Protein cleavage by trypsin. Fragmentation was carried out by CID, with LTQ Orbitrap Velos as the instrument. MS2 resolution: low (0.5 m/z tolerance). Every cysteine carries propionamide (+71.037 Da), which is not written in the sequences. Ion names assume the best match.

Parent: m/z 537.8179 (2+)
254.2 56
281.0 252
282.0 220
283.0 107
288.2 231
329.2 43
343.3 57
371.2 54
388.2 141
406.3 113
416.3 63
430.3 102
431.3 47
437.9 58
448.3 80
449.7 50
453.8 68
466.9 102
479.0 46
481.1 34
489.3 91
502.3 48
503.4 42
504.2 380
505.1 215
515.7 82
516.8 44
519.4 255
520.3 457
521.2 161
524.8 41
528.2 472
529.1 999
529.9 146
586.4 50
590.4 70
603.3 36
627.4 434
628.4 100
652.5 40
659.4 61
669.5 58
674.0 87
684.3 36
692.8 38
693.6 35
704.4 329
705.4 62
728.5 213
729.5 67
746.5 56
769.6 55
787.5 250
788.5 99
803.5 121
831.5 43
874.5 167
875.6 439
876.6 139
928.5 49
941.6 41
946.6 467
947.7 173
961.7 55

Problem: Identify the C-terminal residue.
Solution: R = arginine.

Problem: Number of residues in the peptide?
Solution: Residues: 9.

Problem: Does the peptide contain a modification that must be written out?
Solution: Negative.

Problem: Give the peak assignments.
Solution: y2 = 288.2 | b3-H2O = 329.2 | b4-H2O = 430.3 | b4 = 448.3 | precursor-H2O^2+ = 529.1 | y5 = 627.4 | y5 isotope = 628.4 | y6 = 728.5 | y6 isotope = 729.5 | b7-H2O = 769.6 | b7 = 787.5 | b7 isotope = 788.5 | y7 = 875.6 | y7 isotope = 876.6 | y8-H2O = 928.5 | y8 = 946.6 | y8 isotope = 947.7

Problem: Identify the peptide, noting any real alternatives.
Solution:
1) KAFTPLELR	99%

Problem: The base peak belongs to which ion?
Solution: m/z: 529.1 | Ion: precursor-H2O^2+ | Description: the whole peptide after loss of water

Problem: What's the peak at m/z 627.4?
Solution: Ion y5 is the peak at m/z 627.4: the last 5 residues (PLELR), charge 1+.

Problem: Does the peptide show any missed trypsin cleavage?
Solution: n = 1; after K1.

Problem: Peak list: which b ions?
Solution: b4 and b7.